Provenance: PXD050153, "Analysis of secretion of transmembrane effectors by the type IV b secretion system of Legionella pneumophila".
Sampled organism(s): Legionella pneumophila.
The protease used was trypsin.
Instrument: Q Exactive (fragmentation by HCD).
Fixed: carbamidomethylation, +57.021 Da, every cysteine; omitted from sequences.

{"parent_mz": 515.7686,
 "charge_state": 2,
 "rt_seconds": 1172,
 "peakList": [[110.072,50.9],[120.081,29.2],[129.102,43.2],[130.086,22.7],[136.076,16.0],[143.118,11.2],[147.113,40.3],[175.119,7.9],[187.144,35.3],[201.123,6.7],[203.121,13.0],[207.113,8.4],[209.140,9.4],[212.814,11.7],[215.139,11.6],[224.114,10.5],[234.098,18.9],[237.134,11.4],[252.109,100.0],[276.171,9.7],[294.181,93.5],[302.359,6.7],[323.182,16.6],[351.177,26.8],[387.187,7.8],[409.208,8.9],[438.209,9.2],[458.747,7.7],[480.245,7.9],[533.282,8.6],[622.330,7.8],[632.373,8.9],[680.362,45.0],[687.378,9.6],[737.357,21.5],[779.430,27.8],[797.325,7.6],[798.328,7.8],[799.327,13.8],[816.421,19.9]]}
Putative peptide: GGHVSLADFK
Assignment confidence: confident
Modified residues: none; Molecular formula: C46H71N13O14; Error: -1.6 ppm; Intensity explained: 77%; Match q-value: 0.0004
Peaks accounted for: 110.072 = imm. H, 120.081 = imm. F, 129.102 = y1-H2O+, 130.086 = y1-NH3+, 147.113 = y1+, 201.123 = int SL, 209.140 = int HV-CO, 224.114 = a3+, 234.098 = b3-H2O+, 237.134 = int HV, 252.109 = b3+, 276.171 = y2-H2O+, 294.181 = y2+, 323.182 = a4+, 351.177 = b4+, 387.187 = int SLAD, 409.208 = y3+, 438.209 = b5+, 458.747 = y8++, 480.245 = y4+, 533.282 = b6-H2O+, 622.330 = b7+, 680.362 = y6+, 737.357 = b8+, 779.430 = y7+